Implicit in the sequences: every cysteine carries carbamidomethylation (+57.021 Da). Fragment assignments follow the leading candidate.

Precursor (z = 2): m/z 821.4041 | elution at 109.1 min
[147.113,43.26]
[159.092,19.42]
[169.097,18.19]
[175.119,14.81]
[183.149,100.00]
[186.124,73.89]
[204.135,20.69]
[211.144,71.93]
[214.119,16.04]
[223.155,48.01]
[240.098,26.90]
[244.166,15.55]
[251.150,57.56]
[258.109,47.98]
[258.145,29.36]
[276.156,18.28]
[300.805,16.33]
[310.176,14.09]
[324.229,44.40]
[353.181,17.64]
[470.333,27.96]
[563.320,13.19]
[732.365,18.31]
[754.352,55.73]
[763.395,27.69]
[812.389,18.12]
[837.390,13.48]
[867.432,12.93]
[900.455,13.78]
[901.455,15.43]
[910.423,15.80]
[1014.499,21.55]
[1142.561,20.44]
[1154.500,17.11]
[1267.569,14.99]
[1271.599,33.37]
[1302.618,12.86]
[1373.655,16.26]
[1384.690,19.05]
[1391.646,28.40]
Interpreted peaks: {"147.113": "y1", "276.156": "y2", "1391.646": "y11", "251.150": "b2", "837.390": "b7", "1154.500": "b9", "1267.569": "b10", "258.145": "y2-H2O", "901.455": "y7-H2O", "1373.655": "y11-H2O", "223.155": "a2", "812.389": "precursor-H2O^2", "159.092": "imm. W"}
Candidate sequences:
* HLDLEN[Deamidated]NWMLVEK [low, 60%]
* HLDLENN[Deamidated]WMLVEK [very low, 35%]
Taxon: Rattus norvegicus
Observed mass: 1640.794 Da

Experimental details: The sample analysed here came from Rattus norvegicus. Recorded for this sample: strain: Sprague-Dawley; material: liver; treatment: none (standard diet alone); dose: 0 mg/kg body weight; medium: standard diet; time: 12 weeks. Digested with trypsin. Fragmentation: HCD; instrument: Q Exactive.